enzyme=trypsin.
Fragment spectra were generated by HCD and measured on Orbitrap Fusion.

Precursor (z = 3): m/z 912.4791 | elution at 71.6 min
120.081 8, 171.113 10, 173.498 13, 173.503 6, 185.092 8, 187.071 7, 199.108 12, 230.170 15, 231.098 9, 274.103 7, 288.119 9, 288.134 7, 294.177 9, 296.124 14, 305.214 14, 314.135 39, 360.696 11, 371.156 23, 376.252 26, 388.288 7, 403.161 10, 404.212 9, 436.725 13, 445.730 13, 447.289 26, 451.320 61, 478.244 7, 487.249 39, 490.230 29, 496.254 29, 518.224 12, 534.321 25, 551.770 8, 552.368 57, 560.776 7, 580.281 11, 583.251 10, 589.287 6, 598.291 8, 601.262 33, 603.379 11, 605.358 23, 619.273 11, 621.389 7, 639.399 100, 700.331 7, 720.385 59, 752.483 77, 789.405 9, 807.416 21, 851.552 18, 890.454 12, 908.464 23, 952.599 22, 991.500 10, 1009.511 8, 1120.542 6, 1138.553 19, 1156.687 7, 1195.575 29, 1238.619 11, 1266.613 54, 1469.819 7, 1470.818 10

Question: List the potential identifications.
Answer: [+304.2071]-AASADSTTEGAPTDGFTVLSTK[+304.2071] - almost certain, 99%

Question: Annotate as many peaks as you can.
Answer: 639.399 [y3]; 752.483 [y4]; 451.320 [y1]; 720.385 [b5]; 552.368 [y2]; 1266.613 [b11]; 314.135 [int. PTD]; 1195.575 [b10]; 447.289 [b2]; 376.252 [b1]; 534.321 [b3]; 908.464 [b7]; 371.156 [int. PTDG]; 605.358 [b4]; 952.599 [y6]; 807.416 [b6]; 1138.553 [b9]; 851.552 [y5]; 296.124 [int. PTD-H2O]; 305.214 [intact tag]; 199.108 [int. PT]; 890.454 [b7-H2O]; 518.224 [int. PTDGF]; 1238.619 [a11]; 619.273 [int. PTDGFT]; 1470.818 [y11 isotope]; 991.500 [b8-H2O]; 171.113 [int. PT-CO]; 288.119 [int. TEG]; 231.098 [int. TE]; 789.405 [b6-H2O]; 120.081 [immonium F]; 1009.511 [b8]; 187.071 [int. AD]; 274.103 [int. SAD]; 1156.687 [y8]; 621.389 [y3-H2O]; 1469.819 [y11]; 1120.542 [b9-H2O]

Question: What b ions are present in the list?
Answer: b1, b2, b3, b4, b5, b6, b7, b8, b9, b10 and b11.